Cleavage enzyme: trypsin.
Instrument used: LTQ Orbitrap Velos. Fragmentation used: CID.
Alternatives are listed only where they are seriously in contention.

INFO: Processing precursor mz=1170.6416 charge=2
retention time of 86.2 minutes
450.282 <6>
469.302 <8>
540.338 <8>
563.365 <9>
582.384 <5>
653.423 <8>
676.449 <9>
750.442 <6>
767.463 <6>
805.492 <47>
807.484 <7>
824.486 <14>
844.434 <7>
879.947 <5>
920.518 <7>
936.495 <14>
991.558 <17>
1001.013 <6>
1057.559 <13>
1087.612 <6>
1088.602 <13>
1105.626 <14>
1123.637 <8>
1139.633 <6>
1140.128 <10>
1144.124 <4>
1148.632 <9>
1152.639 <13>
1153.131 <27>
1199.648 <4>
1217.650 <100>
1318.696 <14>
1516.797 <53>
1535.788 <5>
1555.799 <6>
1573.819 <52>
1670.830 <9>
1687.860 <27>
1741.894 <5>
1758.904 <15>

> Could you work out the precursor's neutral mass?
From (m/z − 1.00728) × 2 we get 2339.269 Da.

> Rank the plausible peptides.
IILELANGPTTPEADEILFKR - 0.99

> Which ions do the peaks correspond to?
m/z 450.28: y3
m/z 469.30: b4
m/z 563.37: y4
m/z 582.38: b5
m/z 653.42: b6
m/z 676.45: y5
m/z 750.44: b7-NH3
m/z 767.46: b7
m/z 805.49: y6
m/z 824.49: b8
m/z 844.43: y15 2+
m/z 879.95: y16 2+
m/z 920.52: y7
m/z 936.50: y17 2+
m/z 991.56: y8
m/z 1001.01: y18 2+
m/z 1057.56: y19 2+
m/z 1105.63: b11-H2O
m/z 1123.64: b11
m/z 1199.65: y10-H2O
m/z 1217.65: y10
m/z 1318.70: y11
m/z 1516.80: y13
m/z 1535.79: b15
m/z 1555.80: y14-H2O
m/z 1573.82: y14
m/z 1670.83: y15-NH3
m/z 1687.86: y15
m/z 1758.90: y16

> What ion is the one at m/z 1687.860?
m/z 1687.860 is due to y15, that is, the last 15 residues (NGPTTPEADEILFKR), charge 1+.

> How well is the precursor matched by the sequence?
We calculate m/z 1170.6441, so the error is -2.1 ppm.

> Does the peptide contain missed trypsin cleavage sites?
Number missed: 1, directly after K20.

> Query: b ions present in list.
b4, b5, b6, b7, b8, b11 and b15.